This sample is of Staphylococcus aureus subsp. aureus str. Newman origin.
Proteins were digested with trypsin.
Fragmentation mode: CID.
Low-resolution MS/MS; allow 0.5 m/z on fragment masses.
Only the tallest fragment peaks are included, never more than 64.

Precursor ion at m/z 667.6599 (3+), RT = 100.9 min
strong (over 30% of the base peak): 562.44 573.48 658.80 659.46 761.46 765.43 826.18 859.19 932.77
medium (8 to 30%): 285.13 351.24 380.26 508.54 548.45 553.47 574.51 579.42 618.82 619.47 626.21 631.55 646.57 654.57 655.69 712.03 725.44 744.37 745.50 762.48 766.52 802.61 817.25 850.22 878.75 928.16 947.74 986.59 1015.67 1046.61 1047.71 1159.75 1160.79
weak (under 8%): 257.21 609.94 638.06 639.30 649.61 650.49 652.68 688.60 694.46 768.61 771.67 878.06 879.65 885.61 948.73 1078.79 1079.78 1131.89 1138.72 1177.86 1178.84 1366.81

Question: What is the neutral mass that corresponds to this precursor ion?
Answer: 1999.958 Da. Working: subtract the proton mass 1.00728 from the m/z, then multiply by 3.

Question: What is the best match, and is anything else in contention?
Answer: HFLNNVC(+57.02)THIADLDFGK
Confidence in the match: 0.99

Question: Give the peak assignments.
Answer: a2 257.21, b2 285.13, y3 351.24, b3-H2O 380.26, y9++ 508.54, b9-H2O++ 553.47, b9++ 562.44, y5 579.42, b10-H2O++ 609.94, b10++ 618.82, b5 626.21, y11++ 639.30, b11++ 654.57, y12++ 688.60, y6 694.46, b12++ 712.03, b6 725.44, y7 765.43, y7 13C 766.52, b13++ 768.61, y14++ 802.61, b14++ 826.18, y15++ 859.19, y8 878.75, y8 13C 879.65, b7 885.61, b16++ 928.16, y16++ 932.77, b8 986.59, y9 1015.67

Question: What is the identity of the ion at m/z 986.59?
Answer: Assignment for m/z 986.59: b8, i.e. the first 8 residues (HFLNNVCT), charge 1+.